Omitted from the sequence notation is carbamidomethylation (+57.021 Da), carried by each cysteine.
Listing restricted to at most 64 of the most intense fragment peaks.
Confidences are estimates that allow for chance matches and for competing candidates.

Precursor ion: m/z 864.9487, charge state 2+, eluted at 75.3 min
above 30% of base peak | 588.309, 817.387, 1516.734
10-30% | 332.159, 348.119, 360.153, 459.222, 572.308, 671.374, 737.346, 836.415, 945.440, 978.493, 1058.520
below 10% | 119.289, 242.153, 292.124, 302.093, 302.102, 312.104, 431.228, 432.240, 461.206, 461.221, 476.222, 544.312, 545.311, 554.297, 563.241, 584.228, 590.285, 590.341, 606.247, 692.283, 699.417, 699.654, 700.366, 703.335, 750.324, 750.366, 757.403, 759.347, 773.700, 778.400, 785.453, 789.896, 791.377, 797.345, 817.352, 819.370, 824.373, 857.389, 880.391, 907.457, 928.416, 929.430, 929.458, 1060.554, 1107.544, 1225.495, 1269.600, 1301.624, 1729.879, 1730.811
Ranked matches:
* VIPDFVIQGGDPTGTGR, fairly high, 90%
Chemical formula: C76H121N21O25; Calculated monoisotopic mass: 1727.8842 Da; Explained intensity: 55%; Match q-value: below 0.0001; Protein: Peptidyl-prolyl cis-trans isomerase ppi1 (ppi1, P87051); Residues: 46-62
Assigned peaks:
mz,ion
360.153,int(PDF)
459.222,int(PDFV)
544.312,a5+
554.297,b5-H2O+
572.308,b5+
588.309,y6+
671.374,b6+
700.366,int(PDFVIQ)
703.335,y7+
750.366,y15-NH3++
817.387,y9+
928.416,y10-NH3+
945.440,y10+
1058.520,y11+
1516.734,y15+
Another precursor seems to contribute: ESMIYQAAVFNDDVK (2+, m/z 865.41): b3+ 348.119, b4+ 461.206, y6+ 737.346, y7+ 836.415, y9+ 978.493

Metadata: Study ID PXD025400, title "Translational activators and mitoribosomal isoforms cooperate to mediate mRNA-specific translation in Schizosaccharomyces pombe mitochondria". The sample analysed here came from Schizosaccharomyces pombe 927. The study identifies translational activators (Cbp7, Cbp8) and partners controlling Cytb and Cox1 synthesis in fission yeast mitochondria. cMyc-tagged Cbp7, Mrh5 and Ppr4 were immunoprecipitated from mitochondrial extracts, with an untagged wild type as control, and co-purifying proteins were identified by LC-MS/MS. Anti-cMyc immunoprecipitation from mitochondria (Mg2+), short SDS-PAGE migration, Coomassie staining, in-gel trypsin digestion; nanoElute C18 Aurora column 100 min gradient, timsTOF Pro PASEF DDA, m/z 100-1700. Sample details: material: mitochondria; extract: anti-cMyc immunoprecipitate. Proteolysis was carried out with trypsin. Which instrument? timsTOF Pro.